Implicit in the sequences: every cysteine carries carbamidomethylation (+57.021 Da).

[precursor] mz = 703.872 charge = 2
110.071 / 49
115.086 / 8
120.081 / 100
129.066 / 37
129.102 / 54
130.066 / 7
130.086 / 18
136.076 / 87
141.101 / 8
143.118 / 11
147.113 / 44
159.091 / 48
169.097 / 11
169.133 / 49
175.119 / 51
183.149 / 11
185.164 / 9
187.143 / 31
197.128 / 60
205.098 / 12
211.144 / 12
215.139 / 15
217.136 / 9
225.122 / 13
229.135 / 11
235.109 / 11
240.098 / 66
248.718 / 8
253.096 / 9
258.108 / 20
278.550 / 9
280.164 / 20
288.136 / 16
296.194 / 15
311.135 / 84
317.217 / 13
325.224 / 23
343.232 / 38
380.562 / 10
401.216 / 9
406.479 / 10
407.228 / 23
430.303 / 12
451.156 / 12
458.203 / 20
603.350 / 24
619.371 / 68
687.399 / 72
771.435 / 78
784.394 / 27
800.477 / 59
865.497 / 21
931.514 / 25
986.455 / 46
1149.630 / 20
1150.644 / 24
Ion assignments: y1 +K = 147.113, y3 +GI = 317.217, y4 +L = 430.303, y7 +GEA = 687.399, y8 +L = 800.477, y9 +M = 931.514, y11 +AF = 1149.630, b2 +EQ = 258.108, y1-H2O = 129.102, y1-NH3 = 130.086, b2-H2O = 240.098, b3-H2O = 311.135, b4-H2O = 458.203, immonium F = 120.081
Likeliest peptide: EQAFMLGEALGIK [99%]
PTMs: none | Intensity explained: 37% | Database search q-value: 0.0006 | Source protein: Carboxylic ester hydrolase (LOC409173, A0A7M7R6Q8) | Location: 248-260 | Organism: Apis mellifera | Order taken from the database: E1-Q2, A3-F4, G7-A9, G11-I12

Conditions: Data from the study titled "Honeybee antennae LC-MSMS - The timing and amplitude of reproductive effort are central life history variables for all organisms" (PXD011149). Sample from Apis mellifera. The protein sample was treated with trypsin for digestion. Instrument | Q Exactive.